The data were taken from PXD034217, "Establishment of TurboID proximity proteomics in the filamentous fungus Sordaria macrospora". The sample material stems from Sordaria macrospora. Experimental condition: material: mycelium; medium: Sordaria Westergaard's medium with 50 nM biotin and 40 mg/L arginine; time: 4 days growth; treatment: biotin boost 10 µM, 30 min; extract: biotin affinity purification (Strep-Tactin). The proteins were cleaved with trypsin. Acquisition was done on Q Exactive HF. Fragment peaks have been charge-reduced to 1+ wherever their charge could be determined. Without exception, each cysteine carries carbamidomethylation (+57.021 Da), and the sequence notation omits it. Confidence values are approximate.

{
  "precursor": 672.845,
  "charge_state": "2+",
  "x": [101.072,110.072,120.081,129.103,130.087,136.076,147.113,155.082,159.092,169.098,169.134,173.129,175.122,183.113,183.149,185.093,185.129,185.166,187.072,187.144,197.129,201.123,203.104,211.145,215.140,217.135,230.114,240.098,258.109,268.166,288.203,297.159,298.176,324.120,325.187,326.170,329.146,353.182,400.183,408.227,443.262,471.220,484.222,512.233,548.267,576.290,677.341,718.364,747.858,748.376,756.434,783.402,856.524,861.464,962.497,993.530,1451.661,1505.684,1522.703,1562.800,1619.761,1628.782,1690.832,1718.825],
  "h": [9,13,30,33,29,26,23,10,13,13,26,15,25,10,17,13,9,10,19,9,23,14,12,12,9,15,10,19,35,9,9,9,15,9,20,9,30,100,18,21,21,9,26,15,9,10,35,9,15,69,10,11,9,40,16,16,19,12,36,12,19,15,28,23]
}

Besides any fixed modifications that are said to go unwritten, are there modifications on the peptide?
Yes (cyclisation to pyroglutamate on the N-terminus).

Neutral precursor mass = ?
1343.675 Da, which is the difference m/z − 1.00728 multiplied by 2.

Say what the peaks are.
101.07 imm Q, 175.12 y1+, 240.10 b2+, 325.19 a3+, 353.18 b3+, 484.22 b4+, 576.29 y4+, 677.34 y5+, 748.38 y6+, 861.46 y7+

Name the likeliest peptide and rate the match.
(-17.03)-QQLMLATQLCR [very high]

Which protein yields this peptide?
T-complex protein 1 subunit epsilon (SMACR_06155, A0A8S8ZFU0), residues 522 to 532.

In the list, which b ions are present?
b2, b3 and b4.